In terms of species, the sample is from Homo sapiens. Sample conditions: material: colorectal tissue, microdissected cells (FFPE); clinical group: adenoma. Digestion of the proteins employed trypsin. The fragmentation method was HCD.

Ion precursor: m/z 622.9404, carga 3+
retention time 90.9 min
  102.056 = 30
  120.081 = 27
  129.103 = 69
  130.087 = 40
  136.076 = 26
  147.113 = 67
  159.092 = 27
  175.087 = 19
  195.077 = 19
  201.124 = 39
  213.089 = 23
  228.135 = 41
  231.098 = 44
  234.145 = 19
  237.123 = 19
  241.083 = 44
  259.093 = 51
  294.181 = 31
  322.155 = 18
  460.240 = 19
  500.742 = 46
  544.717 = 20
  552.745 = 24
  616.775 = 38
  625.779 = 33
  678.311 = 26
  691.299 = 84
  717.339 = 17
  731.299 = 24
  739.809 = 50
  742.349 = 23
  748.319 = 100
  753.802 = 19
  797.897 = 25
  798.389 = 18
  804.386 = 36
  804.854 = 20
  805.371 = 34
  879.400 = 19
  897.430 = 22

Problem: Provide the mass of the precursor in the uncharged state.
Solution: With 1.00728 as the proton mass, (m/z − 1.00728) × 3 = 1865.799 Da.

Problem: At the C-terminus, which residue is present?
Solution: K (lysine).

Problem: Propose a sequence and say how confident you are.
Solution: EEINMEQNHSETMFK (confident, 99%)

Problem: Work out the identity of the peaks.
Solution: 147.11 (y1) | 294.18 (y2) | 742.35 (y6) | 879.40 (y7) | 625.78 (y10^2) | 691.30 (y11^2) | 748.32 (y12^2) | 804.85 (y13^2) | 259.09 (b2) | 129.10 (y1-H2O) | 130.09 (y1-NH3) | 552.75 (y9-NH3^2) | 616.78 (y10-H2O^2) | 739.81 (y12-NH3^2) | 241.08 (b2-H2O) | 102.06 (a1) | 231.10 (a2) | 228.14 (int. IN) | 120.08 (imm. F)